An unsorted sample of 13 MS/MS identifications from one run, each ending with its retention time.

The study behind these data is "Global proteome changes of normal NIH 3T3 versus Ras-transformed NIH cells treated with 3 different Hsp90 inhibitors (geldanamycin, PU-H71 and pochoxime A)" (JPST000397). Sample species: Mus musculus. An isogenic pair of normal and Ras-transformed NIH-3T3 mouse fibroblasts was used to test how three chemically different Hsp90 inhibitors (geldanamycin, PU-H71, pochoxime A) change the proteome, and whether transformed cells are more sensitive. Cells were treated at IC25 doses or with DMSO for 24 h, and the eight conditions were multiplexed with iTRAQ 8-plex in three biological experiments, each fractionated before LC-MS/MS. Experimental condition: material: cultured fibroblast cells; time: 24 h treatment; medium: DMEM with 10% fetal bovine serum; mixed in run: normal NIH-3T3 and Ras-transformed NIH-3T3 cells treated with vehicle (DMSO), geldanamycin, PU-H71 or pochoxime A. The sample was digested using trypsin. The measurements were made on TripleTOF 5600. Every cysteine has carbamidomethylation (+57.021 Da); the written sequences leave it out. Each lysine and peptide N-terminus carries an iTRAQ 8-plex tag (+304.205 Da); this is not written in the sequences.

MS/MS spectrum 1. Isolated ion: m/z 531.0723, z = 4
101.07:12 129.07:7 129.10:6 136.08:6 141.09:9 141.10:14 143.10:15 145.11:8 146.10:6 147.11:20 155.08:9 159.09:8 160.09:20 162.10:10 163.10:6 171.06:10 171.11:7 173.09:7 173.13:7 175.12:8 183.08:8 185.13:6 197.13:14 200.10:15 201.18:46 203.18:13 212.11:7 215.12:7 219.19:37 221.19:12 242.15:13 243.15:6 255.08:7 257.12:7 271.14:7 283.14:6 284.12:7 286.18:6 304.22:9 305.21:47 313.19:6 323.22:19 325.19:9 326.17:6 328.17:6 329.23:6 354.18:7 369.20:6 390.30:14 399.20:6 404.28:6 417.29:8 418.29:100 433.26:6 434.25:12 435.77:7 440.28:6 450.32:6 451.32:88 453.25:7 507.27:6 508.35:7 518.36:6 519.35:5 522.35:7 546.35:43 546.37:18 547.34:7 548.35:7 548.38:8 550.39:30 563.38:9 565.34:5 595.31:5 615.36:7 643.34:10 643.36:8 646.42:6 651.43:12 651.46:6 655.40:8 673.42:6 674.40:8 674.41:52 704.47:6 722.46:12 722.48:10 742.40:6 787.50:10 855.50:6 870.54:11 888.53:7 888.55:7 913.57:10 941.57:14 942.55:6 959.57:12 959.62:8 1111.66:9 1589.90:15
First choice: IQQLTALGAAQATVK
Reliability: 0.99
Explained peaks:
b(1): 418.29
y(1): 451.32
b(3): 674.41
intact tag: 305.21
b(2): 546.35
y(2): 550.39
a(1): 390.30
b(6)-H2O: 941.57
b(6): 959.57
y(3): 651.43
y(4): 722.46
b(5)-H2O: 870.54
b(4): 787.50
b(8)-H2O: 1111.66
b(5): 888.55
int. AAQ: 271.14
a(3): 646.42
int. ALGA: 313.19
b(6)-NH3: 942.55
a(2): 518.36
y(4)-H2O: 704.47
tR = 38.8 min

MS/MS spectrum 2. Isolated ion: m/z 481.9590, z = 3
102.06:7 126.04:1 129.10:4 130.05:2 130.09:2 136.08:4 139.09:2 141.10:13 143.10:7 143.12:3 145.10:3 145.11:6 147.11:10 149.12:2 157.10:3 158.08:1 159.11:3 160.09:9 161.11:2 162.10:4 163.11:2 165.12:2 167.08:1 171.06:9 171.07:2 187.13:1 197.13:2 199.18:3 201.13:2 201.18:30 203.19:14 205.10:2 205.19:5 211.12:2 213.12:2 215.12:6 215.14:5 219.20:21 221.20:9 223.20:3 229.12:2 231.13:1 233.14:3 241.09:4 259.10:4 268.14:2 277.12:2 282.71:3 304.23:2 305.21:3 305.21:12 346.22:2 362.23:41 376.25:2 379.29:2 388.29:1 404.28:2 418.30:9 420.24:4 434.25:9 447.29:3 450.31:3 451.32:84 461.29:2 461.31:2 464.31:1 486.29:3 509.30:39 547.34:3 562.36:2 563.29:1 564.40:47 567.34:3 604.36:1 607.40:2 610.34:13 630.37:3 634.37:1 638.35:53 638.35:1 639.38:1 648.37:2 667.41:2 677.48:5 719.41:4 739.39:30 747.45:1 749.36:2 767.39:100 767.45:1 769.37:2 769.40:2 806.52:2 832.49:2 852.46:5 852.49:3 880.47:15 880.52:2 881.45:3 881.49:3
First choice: GFEEIIK
Reliability: 0.99
Explained peaks:
b(4): 767.39
y(1): 451.32
b(3): 638.35
y(2): 564.40
b(1): 362.23
b(2): 509.30
a(4): 739.39
b(5): 880.47
a(3): 610.34
immonium E: 102.06
y(3): 677.48
intact tag: 305.21
y(2)(2+): 282.71
y(4): 806.52
tR = 31.6 min

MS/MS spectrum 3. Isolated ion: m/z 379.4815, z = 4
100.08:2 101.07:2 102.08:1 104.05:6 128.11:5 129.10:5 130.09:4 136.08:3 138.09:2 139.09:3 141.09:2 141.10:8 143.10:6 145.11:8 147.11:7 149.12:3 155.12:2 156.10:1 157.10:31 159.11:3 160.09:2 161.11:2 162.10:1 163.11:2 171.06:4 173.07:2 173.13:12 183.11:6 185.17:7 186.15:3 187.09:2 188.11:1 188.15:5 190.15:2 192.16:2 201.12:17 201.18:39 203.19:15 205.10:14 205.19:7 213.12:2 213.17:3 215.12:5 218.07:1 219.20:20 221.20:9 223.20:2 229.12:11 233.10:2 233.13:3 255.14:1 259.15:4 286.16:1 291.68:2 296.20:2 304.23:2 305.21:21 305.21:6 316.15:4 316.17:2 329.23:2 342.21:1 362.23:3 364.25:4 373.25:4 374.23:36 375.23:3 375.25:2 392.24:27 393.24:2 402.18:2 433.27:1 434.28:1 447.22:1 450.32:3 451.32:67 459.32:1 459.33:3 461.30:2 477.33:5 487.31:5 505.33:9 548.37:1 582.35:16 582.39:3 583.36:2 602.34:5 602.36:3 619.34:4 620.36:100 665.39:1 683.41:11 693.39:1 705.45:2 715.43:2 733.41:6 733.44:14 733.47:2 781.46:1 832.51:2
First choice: SLDLVTMK
Reliability: 0.99
Explained peaks:
b(3): 620.36
y(1): 451.32
b(1): 392.24
intact tag: 305.21
y(2): 582.35
b(4): 733.44
y(3): 683.41
b(2): 505.33
immonium M: 104.05
b(2)-H2O: 487.31
a(2): 477.33
b(3)-H2O: 602.34
a(1): 364.25
prec-NH3(4+): 375.23
b(4)-H2O: 715.43
y(2)(2+): 291.68
b(5): 832.51
y(3)-H2O: 665.39
y(3)(2+): 342.21
tR = 32.4 min

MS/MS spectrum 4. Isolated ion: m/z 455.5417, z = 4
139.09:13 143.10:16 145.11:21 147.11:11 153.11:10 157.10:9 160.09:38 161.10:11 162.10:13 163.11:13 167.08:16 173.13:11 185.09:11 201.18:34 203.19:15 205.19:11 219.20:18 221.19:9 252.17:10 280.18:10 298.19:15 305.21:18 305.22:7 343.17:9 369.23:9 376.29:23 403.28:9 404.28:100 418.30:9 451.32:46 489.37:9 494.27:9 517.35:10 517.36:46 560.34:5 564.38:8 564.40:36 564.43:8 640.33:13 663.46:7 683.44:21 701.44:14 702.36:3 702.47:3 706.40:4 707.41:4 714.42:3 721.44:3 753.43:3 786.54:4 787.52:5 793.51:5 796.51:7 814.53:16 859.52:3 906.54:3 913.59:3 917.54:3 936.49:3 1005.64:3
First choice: VLPSIVNEVLK
Reliability: 0.99
Explained peaks:
b(1): 404.28
y(1): 451.32
b(2): 517.36
y(2): 564.40
a(1): 376.29
b(4)-H2O: 683.44
b(5): 814.53
b(4): 701.44
int. PSIVNE: 640.33
a(2): 489.37
y(3): 663.46
b(5)-H2O: 796.51
y(5): 906.54
b(6): 913.59
tR = 48.5 min

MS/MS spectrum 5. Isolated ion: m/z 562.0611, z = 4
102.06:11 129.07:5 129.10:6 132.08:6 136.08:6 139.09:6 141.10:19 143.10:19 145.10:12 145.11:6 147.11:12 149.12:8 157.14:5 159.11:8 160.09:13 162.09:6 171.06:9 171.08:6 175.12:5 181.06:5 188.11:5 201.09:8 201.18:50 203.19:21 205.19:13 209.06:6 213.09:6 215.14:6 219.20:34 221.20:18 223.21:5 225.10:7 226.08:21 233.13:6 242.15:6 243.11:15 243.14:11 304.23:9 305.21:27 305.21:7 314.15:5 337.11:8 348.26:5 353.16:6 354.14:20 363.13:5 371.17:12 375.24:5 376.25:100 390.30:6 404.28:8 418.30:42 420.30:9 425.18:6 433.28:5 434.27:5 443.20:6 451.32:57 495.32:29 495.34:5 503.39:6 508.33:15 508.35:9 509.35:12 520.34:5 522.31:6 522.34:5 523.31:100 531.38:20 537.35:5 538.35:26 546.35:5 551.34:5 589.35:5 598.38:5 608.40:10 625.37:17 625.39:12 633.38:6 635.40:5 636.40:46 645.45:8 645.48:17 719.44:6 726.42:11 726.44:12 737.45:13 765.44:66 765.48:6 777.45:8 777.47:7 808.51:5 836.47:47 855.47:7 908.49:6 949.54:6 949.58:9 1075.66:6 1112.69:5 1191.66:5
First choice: AFLEALQNQAETSSK
Reliability: 0.99
Explained peaks:
b(2): 523.31
b(1): 376.25
b(4): 765.44
y(1): 451.32
b(5): 836.47
b(3): 636.40
a(2): 495.32
intact tag: 305.21
y(2): 538.35
y(3): 625.37
a(4): 737.45
y(4): 726.42
a(3): 608.40
b(6): 949.58
y(5): 855.47
y(6)-H2O: 908.49
a(1): 348.26
y(2)-H2O: 520.34
b(8): 1191.66
tR = 40.3 min

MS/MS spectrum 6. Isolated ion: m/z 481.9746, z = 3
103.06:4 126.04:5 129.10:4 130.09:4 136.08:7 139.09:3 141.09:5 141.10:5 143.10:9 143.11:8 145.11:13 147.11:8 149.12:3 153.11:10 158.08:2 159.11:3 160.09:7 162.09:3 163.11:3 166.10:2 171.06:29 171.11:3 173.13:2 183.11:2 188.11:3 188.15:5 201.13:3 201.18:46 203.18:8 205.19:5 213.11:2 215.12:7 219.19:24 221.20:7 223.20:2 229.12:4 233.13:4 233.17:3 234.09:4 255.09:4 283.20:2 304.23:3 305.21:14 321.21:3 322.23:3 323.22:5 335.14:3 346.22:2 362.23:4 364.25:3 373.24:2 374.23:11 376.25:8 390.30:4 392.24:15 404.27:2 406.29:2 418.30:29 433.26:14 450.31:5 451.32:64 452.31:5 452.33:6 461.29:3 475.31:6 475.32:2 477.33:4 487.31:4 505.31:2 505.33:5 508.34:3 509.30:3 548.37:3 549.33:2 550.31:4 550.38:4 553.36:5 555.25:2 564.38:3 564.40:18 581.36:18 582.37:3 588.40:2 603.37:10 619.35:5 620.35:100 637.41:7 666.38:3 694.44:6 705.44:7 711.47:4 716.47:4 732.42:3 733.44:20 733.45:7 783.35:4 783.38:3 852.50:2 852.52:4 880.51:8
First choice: SLDLFIK
Reliability: 0.90
Explained peaks:
b(3): 620.35
y(1): 451.32
b(4): 733.44
y(2): 564.40
b(1): 392.24
intact tag: 305.21
b(5): 880.51
a(4): 705.44
y(3)-NH3: 694.44
b(2): 505.33
a(2): 477.33
b(2)-H2O: 487.31
y(3): 711.47
a(1): 364.25
y(5)-H2O(2+): 461.29
y(4)-NH3(2+): 404.27
tR = 38.8 min

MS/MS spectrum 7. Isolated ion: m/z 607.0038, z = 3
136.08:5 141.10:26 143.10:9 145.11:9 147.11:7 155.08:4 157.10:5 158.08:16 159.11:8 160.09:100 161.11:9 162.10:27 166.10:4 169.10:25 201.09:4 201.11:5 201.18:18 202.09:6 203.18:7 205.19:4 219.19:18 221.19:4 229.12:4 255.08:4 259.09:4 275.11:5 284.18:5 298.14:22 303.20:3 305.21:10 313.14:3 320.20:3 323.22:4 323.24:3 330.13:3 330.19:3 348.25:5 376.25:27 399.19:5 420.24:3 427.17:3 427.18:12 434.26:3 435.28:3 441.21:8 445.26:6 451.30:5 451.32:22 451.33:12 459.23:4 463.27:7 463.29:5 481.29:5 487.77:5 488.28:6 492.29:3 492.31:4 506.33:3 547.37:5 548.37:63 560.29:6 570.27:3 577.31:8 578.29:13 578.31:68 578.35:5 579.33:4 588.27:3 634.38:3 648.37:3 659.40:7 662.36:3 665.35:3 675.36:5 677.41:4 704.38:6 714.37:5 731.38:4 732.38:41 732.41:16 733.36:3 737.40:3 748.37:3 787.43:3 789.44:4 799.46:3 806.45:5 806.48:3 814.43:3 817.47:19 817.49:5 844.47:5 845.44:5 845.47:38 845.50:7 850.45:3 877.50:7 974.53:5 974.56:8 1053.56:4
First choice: ASDPGLPAEEPK
Reliability: 0.99
Explained peaks:
b(3): 578.31
y(2): 548.37
b(5): 732.38
b(6): 845.47
b(1): 376.25
int. PAE: 298.14
y(1): 451.32
a(6): 817.47
int. PAEE: 427.18
intact tag: 305.21
b(2): 463.27
y(3)-H2O: 659.40
y(5): 877.50
b(3)-H2O: 560.29
b(4): 675.36
y(4): 806.45
y(6)(2+): 487.77
b(5)-H2O: 714.37
y(6): 974.53
a(1): 348.25
y(3): 677.41
y(4)-NH3: 789.44
tR = 20.1 min

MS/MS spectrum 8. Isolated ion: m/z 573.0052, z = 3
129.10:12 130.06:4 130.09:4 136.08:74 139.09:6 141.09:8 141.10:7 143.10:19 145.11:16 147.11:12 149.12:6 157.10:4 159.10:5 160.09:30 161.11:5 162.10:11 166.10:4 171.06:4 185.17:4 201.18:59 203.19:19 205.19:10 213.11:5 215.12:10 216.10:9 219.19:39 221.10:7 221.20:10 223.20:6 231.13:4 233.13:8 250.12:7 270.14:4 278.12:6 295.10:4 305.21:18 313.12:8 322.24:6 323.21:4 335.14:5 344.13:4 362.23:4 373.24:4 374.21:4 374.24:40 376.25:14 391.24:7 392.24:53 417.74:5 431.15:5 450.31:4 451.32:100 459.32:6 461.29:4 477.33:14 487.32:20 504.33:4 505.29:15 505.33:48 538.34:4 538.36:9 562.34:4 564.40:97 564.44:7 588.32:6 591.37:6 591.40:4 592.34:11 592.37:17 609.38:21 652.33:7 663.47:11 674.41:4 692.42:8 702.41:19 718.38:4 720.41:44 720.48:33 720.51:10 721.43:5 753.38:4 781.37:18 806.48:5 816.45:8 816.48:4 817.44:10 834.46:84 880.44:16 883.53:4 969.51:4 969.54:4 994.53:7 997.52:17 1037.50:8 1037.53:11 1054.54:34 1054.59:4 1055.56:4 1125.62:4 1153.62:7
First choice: SLSQNYGVLK
Reliability: 0.99
Explained peaks:
y(1): 451.32
y(2): 564.40
b(5): 834.46
immonium Y: 136.08
b(1): 392.24
b(2): 505.33
b(4): 720.41
b(7): 1054.54
y(4): 720.48
b(2)-H2O: 487.32
b(4)-H2O: 702.41
intact tag: 305.21
b(3): 592.37
b(6): 997.52
a(2): 477.33
int. GV-CO: 129.10
y(3): 663.47
b(5)-NH3: 817.44
int. SQ: 216.10
b(7)-NH3: 1037.50
b(5)-H2O: 816.45
a(4): 692.42
b(8): 1153.62
a(8): 1125.62
int. GV: 157.10
tR = 27.6 min

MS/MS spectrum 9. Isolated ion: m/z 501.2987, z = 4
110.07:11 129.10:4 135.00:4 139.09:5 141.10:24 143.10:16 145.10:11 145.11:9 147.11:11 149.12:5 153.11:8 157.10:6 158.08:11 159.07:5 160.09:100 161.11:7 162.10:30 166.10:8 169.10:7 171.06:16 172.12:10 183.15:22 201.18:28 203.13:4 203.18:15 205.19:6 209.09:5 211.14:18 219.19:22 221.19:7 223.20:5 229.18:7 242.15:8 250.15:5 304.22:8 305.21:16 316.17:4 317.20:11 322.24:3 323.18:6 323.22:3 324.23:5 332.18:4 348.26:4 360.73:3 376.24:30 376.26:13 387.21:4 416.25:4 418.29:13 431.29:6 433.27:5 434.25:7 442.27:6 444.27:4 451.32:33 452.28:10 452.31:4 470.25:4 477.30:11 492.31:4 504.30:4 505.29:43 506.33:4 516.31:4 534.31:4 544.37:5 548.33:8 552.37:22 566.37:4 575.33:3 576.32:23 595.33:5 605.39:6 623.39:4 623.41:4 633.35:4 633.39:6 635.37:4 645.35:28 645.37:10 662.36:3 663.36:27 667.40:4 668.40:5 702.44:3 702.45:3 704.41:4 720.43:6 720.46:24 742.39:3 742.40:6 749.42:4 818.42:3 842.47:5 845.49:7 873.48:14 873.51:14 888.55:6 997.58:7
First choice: AEASPIIQPAPATK
Reliability: 0.99
Explained peaks:
b(2): 505.29
y(1): 451.32
b(1): 376.24
b(4)-H2O: 645.35
b(4): 663.36
y(4): 720.46
b(3): 576.32
y(2): 552.37
intact tag: 305.21
b(6): 873.51
a(2): 477.30
int. PIIQ: 452.28
a(3): 548.33
y(3)-H2O: 605.39
b(5)-H2O: 742.40
y(6): 888.55
a(1): 348.26
y(3): 623.41
a(4): 635.37
y(4)-H2O: 702.45
y(4)(2+): 360.73
tR = 23.4 min

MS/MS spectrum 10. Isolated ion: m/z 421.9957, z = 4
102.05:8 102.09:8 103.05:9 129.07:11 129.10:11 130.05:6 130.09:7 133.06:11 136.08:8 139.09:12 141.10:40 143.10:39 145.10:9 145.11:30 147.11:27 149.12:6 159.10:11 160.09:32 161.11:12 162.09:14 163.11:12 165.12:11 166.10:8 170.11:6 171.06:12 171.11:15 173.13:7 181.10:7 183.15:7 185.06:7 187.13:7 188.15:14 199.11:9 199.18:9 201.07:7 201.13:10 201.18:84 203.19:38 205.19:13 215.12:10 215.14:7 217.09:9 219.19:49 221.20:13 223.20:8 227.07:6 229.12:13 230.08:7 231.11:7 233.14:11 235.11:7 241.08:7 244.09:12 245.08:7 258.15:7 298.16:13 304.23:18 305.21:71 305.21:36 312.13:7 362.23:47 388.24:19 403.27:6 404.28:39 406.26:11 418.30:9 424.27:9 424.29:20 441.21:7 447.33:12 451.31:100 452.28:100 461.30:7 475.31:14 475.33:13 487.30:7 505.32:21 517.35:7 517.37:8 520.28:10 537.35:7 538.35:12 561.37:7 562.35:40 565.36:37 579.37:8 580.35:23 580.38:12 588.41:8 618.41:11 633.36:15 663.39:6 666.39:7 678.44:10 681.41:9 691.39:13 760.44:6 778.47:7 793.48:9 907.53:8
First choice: FLIDNPTEK
Reliability: 0.99
Explained peaks:
b(1): 452.28
y(1): 451.31
intact tag: 305.21
y(2)-H2O: 562.35
b(2): 565.36
y(2): 580.35
a(1): 424.29
b(3): 678.44
b(4): 793.48
y(3): 681.41
immonium E: 102.05
b(5): 907.53
y(4): 778.47
y(4)-H2O: 760.44
y(3)-H2O: 663.39
tR = 32.3 min

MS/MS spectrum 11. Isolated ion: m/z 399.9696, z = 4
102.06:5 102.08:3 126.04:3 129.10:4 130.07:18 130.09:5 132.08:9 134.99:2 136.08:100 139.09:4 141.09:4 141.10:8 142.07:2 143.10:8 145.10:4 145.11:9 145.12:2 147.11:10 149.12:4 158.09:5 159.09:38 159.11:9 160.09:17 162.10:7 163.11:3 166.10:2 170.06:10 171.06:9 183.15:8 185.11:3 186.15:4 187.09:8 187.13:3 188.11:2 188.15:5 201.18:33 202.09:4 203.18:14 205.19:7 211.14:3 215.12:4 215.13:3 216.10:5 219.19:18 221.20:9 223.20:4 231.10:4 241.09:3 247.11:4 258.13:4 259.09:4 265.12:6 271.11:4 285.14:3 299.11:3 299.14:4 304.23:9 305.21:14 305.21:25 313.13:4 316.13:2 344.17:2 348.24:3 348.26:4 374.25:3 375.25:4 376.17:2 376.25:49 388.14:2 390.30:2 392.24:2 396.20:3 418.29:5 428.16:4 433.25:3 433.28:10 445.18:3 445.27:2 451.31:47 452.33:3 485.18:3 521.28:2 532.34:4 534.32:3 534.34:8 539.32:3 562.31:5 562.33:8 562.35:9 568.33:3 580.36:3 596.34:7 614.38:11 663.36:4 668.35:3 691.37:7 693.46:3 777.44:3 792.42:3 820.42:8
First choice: AWEEYYK
Reliability: 0.99
Explained peaks:
immonium Y: 136.08
b(1): 376.25
y(1): 451.31
immonium W: 159.09
intact tag: 305.21
y(2): 614.38
a(2): 534.34
b(4): 820.42
b(2): 562.33
b(3): 691.37
immonium E: 102.06
a(1): 348.26
y(3): 777.44
a(4): 792.42
tR = 29.9 min

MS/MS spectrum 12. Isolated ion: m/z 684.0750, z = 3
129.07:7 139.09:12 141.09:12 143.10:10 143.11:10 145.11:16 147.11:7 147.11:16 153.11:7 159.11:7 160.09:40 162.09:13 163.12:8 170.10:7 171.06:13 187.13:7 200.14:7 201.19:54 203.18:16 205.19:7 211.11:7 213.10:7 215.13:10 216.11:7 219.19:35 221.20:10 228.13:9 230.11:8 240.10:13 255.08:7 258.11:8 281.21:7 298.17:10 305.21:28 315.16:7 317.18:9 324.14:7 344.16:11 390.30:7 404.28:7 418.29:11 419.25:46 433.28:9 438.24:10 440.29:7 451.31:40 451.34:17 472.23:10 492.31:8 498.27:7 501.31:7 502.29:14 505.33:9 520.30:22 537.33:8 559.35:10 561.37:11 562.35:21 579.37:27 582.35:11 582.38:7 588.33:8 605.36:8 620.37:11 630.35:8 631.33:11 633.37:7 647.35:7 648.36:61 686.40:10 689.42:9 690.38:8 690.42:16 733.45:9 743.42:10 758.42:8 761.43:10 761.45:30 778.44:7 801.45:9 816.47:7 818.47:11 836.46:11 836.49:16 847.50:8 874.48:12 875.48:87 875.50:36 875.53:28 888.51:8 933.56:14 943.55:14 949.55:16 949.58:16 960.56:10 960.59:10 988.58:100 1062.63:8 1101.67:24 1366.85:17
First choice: NTQLNLLLEQQK
Reliability: 0.99
Explained peaks:
b(6): 988.58
b(3): 648.36
b(1): 419.25
y(1): 451.31
b(5): 875.50
b(4): 761.45
intact tag: 305.21
y(2): 579.37
b(7): 1101.67
b(2): 520.30
y(2)-NH3: 562.35
y(4): 836.49
y(3)-NH3: 690.42
y(5): 949.55
b(2)-H2O: 502.29
y(2)-H2O: 561.37
b(3)-NH3: 631.33
y(4)-H2O: 818.47
a(3): 620.37
b(4)-H2O: 743.42
y(3)-H2O: 689.42
a(4): 733.45
a(2): 492.31
b(3)-H2O: 630.35
y(6): 1062.63
tR = 35.2 min

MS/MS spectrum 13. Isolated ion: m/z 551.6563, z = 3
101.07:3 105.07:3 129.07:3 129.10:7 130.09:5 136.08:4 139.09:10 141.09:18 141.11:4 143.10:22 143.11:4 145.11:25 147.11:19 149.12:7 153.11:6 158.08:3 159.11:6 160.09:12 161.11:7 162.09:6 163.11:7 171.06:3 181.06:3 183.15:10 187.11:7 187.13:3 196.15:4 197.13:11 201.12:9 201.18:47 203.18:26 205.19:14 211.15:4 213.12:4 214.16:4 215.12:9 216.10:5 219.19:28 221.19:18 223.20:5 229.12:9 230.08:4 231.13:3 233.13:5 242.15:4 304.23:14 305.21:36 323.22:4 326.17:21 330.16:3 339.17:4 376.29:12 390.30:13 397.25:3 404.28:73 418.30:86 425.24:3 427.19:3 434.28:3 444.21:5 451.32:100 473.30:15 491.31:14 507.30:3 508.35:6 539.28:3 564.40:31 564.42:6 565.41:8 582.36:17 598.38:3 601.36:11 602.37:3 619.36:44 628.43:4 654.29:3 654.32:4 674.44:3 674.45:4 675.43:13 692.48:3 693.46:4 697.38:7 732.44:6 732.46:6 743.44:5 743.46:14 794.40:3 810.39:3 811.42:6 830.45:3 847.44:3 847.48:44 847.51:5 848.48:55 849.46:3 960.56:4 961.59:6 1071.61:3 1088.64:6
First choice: IPLDVNDMK
Reliability: 0.99
Explained peaks:
y(1): 451.32
b(1): 418.30
intact tag: 305.21
y(2): 582.36
b(4): 743.46
a(1): 390.30
y(3): 697.38
y(4): 811.42
b(3): 628.43
int. PLDV: 425.24
b(7): 1071.61
int. PLDVN: 539.28
y(4)-NH3: 794.40
tR = 33.7 min